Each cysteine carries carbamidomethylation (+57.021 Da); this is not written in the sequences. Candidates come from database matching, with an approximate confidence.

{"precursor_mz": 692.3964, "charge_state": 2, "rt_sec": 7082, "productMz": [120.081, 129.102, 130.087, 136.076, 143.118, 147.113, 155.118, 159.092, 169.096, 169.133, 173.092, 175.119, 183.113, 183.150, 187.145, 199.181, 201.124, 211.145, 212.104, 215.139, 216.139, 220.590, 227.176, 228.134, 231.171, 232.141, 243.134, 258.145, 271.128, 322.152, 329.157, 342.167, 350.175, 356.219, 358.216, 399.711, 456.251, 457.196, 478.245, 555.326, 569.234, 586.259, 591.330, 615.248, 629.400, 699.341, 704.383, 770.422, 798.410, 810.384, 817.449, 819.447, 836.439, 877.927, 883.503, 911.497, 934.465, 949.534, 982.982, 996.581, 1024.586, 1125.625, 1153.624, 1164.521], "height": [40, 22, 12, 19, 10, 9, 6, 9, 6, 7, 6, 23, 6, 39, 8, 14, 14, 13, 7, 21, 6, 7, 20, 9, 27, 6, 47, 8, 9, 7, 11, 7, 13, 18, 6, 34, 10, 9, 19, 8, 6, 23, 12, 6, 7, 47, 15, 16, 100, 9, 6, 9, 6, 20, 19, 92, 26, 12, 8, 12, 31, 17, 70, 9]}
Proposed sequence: RGDGAELVILELV [very strong]
Chemical formula: C61H106N16O20; Error: +1.0 ppm; Share of listed intensity explained: 56%; Observed mass: 1382.778 Da
Peak annotations: 199.18 int IL-CO | 215.14 int EL-CO | 227.18 int IL | 231.17 y2 | 243.13 int EL | 329.16 b3 | 350.18 b7²⁺ | 356.22 int ILE | 399.71 b8²⁺ | 456.25 b9²⁺ | 569.23 b6-NH3 | 586.26 b6 | 699.34 b7 | 770.42 a8 | 798.41 b8 | 883.50 a9 | 911.50 b9 | 996.58 a10 | 1024.59 b10 | 1125.63 a11 | 1153.62 b11

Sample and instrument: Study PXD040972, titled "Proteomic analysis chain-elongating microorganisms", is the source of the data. Conditions of this sample: organism: Clostridium kluyveri-dominated enrichment culture; material: cell pellet; medium: mineral medium. Proteolysis: trypsin. Run on Q Exactive, fragmented with HCD.